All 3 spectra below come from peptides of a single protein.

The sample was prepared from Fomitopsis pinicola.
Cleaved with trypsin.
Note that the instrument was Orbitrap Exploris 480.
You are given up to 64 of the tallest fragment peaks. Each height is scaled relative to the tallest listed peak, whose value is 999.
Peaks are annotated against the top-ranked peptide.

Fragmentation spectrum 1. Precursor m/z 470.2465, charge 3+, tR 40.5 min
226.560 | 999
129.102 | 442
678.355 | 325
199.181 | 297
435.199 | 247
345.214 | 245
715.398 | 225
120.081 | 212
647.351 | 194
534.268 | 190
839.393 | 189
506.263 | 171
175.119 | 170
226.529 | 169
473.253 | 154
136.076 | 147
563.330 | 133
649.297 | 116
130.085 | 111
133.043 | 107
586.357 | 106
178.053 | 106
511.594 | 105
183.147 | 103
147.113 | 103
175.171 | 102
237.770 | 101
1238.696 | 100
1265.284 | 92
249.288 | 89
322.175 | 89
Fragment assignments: 147.113 (y1), 649.297 (y5), 435.199 (b3), 534.268 (b4), 647.351 (b5), 129.102 (y1-H2O), 130.085 (y1-NH3), 133.043 (Imm-C(cam)), 136.076 (Imm-Y)
Likeliest peptide: YRDVILDVC[+57.0215]QK (prob. 0.99)

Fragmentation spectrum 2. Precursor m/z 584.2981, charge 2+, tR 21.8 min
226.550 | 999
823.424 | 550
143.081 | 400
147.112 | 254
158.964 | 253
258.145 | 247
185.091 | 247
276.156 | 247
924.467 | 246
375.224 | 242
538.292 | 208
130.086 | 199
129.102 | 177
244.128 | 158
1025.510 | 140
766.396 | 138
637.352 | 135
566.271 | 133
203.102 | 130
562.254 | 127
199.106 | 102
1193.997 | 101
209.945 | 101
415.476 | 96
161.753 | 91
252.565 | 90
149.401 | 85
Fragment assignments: 147.112 (y1), 276.156 (y2), 375.224 (y3), 538.292 (y4), 637.352 (y5), 766.396 (y6), 823.424 (y7), 924.467 (y8), 1025.510 (y9), 143.081 (b2), 244.128 (b3), 129.102 (y1-H2O), 130.086 (y1-NH3), 258.145 (y2-H2O), 185.091 (int. TT-H2O), 203.102 (int. TT)
Likeliest peptide: AATTGEVYVEK (prob. 0.99)

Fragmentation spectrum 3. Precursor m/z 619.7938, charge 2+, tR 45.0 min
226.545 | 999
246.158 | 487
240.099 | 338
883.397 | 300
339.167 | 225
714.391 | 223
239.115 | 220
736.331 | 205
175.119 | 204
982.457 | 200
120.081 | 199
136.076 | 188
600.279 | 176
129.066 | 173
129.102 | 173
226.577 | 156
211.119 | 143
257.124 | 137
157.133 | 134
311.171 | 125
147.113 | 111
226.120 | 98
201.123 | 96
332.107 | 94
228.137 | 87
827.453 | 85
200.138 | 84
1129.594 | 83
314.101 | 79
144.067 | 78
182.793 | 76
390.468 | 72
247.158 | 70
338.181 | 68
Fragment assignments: 175.119 (y1), 246.158 (y2), 736.331 (y6), 883.397 (y7), 982.457 (y8), 257.124 (b2), 239.115 (b2-H2O), 240.099 (b2-NH3), 338.181 (b3-H2O), 339.167 (b3-NH3), 600.279 (b5-H2O), 120.081 (Imm-F), 136.076 (Imm-Y)
Likeliest peptide: QQVFDPYDAR (prob. 0.99)

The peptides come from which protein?
Squalene synthase (FOMPIDRAFT_1023447, S8ED48, Fomitopsis schrenkii).

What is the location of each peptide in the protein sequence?
YRDVILDVCQK (150-160), AATTGEVYVEK (172-182), QQVFDPYDAR (416-425).

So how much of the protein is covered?
The covered part amounts to 32 of 498 residues (6%).